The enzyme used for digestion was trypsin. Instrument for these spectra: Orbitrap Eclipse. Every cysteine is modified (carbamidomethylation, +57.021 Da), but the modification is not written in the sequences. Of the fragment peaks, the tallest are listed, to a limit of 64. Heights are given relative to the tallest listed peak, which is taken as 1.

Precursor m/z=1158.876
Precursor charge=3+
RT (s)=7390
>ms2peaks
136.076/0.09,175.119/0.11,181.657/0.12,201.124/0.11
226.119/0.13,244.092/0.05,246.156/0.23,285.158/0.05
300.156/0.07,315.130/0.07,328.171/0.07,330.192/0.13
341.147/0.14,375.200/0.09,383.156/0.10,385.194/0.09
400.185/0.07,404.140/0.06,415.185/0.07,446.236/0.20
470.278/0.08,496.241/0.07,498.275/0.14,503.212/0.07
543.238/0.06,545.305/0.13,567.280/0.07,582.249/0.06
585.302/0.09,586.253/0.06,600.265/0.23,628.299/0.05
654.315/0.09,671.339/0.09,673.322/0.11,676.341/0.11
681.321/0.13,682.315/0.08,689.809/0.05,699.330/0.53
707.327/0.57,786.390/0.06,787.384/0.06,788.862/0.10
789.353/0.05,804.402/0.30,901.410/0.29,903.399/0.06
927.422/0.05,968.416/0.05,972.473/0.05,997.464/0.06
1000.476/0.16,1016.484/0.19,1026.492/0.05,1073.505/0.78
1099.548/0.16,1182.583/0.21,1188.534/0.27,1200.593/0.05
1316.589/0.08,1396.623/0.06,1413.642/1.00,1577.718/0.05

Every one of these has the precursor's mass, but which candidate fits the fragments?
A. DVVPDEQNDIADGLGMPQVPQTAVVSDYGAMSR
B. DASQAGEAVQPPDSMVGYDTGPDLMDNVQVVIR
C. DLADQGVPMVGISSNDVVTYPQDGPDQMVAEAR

(C)
Per candidate, the matched b and y ions number 2 for A, 1 for B and 21 for C.

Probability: 0.99
Fragment ions: y1 175.119; y2 246.156; y3 375.200; y4 446.236; y5 545.305; y6 676.341; y7 804.402; y9 1016.484; y10 1073.505; y11 1188.534; y12 1316.589; y13 1413.642; y13^2 707.327; y14^2 788.862; b3 300.156; b4 415.185; b5 543.238; b6 600.265; b7 699.330; b9 927.422; b10 1026.492; y7-18 786.390; y7-17 787.384; y8-18 901.410; y11-17^2 586.253; y13-17 1396.623; b6-18 582.249; b7-18 681.321; a2 201.124; a7 671.339; int(PQ) 226.119; int(DQ) 244.092; int(QGV) 285.158; int(ADQ) 315.130; int(VPM) 328.171; int(PQD) 341.147; int(GVPM) 385.194; int(DQGV) 400.185; int(SSND) 404.140; int(PMVGI) 498.275; imm. Y 136.076